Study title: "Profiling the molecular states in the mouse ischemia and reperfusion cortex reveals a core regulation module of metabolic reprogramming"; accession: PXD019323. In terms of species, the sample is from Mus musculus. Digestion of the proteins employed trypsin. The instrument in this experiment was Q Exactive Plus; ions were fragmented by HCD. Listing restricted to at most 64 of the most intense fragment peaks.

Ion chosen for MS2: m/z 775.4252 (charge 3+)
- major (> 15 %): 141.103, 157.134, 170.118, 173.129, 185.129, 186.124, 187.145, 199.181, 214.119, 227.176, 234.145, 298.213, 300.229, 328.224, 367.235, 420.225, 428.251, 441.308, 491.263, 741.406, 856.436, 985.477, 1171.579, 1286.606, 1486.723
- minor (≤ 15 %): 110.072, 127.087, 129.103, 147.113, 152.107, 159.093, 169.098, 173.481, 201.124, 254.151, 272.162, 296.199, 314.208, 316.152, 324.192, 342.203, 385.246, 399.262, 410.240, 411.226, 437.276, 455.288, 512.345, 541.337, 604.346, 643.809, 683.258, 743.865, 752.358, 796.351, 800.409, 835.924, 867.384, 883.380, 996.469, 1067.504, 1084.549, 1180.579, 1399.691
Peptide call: NVK[+86.0368]LIALSIDSVEDHLAWSK [0.90]
Molecular formula: C105H170N26O33
Calculated mass: 2323.2424 Da
Mass error: +4.9 ppm
Cleavages seen: 18 of 19
Species: Mus musculus
Measured neutral mass: 2323.254 Da
Peak annotations:
- 147.113: y1
- 234.145: y2
- 420.225: y3
- 491.263: y4
- 604.346: y5
- 741.406: y6
- 856.436: y7
- 985.477: y8
- 1084.549: y9
- 1171.579: y10
- 1286.606: y11
- 643.809: y11^2
- 1399.691: y12
- 1486.723: y13
- 743.865: y13^2
- 800.409: y14^2
- 835.924: y15^2
- 214.119: b2
- 428.251: b3
- 541.337: b4
- 129.103: y1-18
- 410.240: b3-18
- 411.226: b3-17
- 186.124: a2
- 157.134: IA-28 internal
- 173.129: LS-28 internal
- 185.129: IA internal
- 199.181: LI-28 internal
- 201.124: LS internal
- 227.176: LI internal
- 254.151: ALS-18 internal
- 272.162: ALS internal
- 298.213: LIA internal
- 300.229: K[+86.0368]L-28 internal
- 314.208: VK[+86.0368] internal
- 316.152: SID internal
- 328.224: K[+86.0368]L internal
- 385.246: IALS internal
- 441.308: K[+86.0368]LI internal
- 512.345: K[+86.0368]LIA internal
- 110.072: Imm-H
- 159.093: Imm-W